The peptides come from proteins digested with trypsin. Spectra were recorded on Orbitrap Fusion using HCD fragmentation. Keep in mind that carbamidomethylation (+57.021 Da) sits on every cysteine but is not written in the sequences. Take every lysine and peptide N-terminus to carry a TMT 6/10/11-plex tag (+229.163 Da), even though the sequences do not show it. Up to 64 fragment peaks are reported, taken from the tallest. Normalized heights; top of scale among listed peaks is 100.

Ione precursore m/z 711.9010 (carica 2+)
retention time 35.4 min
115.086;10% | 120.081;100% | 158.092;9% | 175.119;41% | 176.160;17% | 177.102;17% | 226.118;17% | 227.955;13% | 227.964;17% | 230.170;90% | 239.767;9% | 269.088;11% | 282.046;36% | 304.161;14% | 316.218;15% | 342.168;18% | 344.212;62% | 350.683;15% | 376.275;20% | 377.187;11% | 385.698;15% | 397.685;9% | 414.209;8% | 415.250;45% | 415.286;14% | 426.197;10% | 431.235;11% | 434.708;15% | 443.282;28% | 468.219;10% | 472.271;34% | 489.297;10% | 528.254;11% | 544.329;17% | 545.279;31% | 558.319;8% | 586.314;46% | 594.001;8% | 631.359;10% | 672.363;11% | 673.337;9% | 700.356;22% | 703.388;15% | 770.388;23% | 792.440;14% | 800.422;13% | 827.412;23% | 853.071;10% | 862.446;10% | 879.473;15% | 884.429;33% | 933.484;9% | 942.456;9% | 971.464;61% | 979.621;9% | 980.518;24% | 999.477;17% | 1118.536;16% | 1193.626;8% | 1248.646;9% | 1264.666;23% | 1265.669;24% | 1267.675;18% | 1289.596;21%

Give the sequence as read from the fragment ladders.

The neutral mass is 1421.787 Da for the 2+ precursor at m/z 711.9010.

Reading the y ions from the C-terminus, with water plus a proton (19.018) as the start:
y1 376.275: +357.257 = K(+229.16)
y 792.440: +416.165 = a gap, not read here
y 879.473: +87.033 = S
y 980.518: +101.045 = T
Remaining mass between the last y ion and MH+: 442.28 = a gap, perhaps G + R, or N + V, after taking off the terminal +229.16

b ladder from the N-terminus, baseline proton = 1.007:
b1 344.212: +343.205 = N with the terminal +229.16
b2 443.282: +99.070 = V
b3 544.329: +101.047 = T
b4 631.359: +87.030 = S
b 862.446: +231.087 = a gap, perhaps A + C(+57.02)
b 933.484: +71.038 = A
Between the last b ion and the whole peptide (MH+ - H2O): 471.30 = a gap, perhaps K(+229.16) + N

Between the cleavages of b 933.484 and y 376.275, by the precursor mass: 114.04 = N

From these steps alone: NVTS<gap 231.087>ANK.

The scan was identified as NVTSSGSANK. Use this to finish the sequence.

The gap of 231.087 is SGS, calculated 231.086.
Total: 1421.788 Da calculated, 1421.787 Da from the precursor.

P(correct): 0.99
Ions assigned:
tag ion 230.17
b1 344.21
b2 443.28
y8 980.52
y1 376.28
b3 544.33
a1 316.22
p-NH3 2+ 703.39
y7 879.47
y6 792.44
a2 415.29
y7-H2O 2+ 431.24
b7 862.45
b4 631.36
b8 933.48